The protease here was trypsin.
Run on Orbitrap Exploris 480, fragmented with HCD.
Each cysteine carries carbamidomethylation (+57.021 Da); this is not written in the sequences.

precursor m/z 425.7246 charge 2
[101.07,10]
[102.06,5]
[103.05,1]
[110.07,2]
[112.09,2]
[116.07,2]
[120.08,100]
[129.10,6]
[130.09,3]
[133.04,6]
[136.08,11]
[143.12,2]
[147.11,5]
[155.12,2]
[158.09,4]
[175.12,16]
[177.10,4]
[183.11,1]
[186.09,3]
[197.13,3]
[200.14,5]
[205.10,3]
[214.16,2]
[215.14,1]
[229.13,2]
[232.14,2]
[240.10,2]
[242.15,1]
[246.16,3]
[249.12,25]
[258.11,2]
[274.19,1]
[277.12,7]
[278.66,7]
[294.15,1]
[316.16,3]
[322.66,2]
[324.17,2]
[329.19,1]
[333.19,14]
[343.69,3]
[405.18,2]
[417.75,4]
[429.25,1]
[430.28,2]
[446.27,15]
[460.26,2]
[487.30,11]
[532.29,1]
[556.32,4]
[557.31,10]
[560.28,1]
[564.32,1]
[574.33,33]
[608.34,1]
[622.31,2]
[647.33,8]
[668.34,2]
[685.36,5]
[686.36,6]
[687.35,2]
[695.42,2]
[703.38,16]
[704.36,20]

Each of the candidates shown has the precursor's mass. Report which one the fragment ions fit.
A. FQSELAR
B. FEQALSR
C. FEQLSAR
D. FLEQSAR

The peptide is FEQLSAR (C). Matches among the b and y ions: 3 for A, 6 for B, 8 for C and 4 for D.

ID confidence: firm, 99%
Ion assignments: 175.12 is y_1 | 246.16 is y_2 | 333.19 is y_3 | 446.27 is y_4 | 574.33 is y_5 | 703.38 is y_6 | 277.12 is b_2 | 405.18 is b_3 | 158.09 is y_1-NH3 | 229.13 is y_2-NH3 | 316.16 is y_3-NH3 | 429.25 is y_4-NH3 | 556.32 is y_5-H2O | 557.31 is y_5-NH3 | 278.66 is y_5-H2O 2+ | 685.36 is y_6-H2O | 249.12 is a_2 | 214.16 is internal QL-CO | 240.10 is internal EQ-H2O | 242.15 is internal QL | 258.11 is internal EQ | 101.07 is imm Q | 102.06 is imm E | 112.09 is imm R-NH3 | 120.08 is imm F